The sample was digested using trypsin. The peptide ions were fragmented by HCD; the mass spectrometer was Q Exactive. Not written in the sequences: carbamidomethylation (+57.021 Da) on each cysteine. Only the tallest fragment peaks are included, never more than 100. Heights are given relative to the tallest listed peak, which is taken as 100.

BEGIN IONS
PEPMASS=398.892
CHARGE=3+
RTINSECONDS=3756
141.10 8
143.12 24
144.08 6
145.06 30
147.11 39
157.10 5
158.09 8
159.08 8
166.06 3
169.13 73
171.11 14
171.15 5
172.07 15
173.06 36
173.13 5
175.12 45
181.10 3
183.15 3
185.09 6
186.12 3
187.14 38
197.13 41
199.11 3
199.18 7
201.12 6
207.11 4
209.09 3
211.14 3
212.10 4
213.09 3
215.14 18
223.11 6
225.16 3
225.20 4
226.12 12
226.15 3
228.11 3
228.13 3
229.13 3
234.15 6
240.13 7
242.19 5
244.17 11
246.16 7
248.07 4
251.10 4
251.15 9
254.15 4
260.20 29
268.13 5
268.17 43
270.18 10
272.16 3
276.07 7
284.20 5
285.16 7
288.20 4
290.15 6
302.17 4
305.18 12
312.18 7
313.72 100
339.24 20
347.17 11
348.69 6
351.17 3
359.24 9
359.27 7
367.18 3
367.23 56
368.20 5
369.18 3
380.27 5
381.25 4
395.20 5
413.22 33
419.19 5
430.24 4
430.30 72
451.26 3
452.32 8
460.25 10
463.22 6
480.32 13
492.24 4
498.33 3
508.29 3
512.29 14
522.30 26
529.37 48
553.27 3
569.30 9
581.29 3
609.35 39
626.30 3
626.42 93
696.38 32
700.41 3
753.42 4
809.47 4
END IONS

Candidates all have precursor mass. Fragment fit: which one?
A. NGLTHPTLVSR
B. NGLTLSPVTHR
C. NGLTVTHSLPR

Candidate B. Matched b and y ions: 5 for A, 12 for B and 7 for C.

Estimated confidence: 99%
Peak assignments: a2 at 144.08, y1-NH3 at 158.09, b2 at 172.07, y1 at 175.12, y3++ at 207.11, b3-NH3 at 268.13, b3 at 285.16, y5++ at 305.18, y2 at 312.18, y6++ at 348.69, b4-H2O at 368.20, b4-NH3 at 369.18, y3 at 413.22, y4 at 512.29, y5 at 609.35, y6 at 696.38, y7 at 809.47